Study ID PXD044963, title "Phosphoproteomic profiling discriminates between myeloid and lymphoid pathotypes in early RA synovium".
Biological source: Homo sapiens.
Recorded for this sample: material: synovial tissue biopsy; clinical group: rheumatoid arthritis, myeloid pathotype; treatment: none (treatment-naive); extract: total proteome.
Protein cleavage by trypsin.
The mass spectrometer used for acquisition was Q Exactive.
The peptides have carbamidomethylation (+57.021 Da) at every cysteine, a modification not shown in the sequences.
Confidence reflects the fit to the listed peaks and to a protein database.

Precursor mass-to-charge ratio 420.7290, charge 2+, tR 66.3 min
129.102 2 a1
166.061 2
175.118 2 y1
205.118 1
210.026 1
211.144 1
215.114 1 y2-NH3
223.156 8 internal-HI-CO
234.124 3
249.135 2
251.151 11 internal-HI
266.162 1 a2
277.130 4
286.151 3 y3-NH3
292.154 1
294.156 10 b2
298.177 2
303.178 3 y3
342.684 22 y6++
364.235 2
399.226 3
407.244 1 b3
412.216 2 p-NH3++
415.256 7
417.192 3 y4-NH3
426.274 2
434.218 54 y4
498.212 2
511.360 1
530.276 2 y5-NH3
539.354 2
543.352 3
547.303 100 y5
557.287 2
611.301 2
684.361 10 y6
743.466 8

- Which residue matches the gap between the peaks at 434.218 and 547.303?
  The difference is 113.085, which corresponds to leucine or isoleucine (L/I), residue mass 113.084.

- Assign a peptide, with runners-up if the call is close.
  - (carb)-LHIMAGR (90%)

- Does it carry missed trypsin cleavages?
  None were missed.